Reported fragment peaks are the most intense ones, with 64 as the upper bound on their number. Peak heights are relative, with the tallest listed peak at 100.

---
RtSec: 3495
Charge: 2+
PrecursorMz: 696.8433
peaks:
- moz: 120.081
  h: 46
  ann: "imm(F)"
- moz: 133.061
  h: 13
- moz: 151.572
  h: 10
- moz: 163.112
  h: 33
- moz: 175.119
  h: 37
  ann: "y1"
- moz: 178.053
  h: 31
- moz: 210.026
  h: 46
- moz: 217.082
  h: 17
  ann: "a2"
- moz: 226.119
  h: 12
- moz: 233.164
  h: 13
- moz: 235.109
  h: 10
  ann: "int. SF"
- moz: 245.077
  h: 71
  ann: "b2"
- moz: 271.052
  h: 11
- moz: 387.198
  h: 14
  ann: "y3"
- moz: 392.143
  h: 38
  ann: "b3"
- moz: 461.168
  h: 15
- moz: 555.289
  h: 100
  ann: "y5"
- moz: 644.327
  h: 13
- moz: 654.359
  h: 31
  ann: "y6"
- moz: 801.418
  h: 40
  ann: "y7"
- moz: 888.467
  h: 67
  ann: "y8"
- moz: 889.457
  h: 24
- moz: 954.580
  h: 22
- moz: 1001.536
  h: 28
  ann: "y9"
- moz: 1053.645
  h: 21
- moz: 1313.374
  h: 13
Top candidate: DEFLSFVPAPDR
Match confidence: very strong
Runners-up: none
Formula: C64H93N15O20
Explained intensity: 64%
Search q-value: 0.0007
Protein: Protein-arginine deiminase type-4 (PADI4, Q9UM07)
Protein's organism: Homo sapiens

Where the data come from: The protease used was trypsin. For these measurements the instrument was Q Exactive and fragmentation was done by HCD.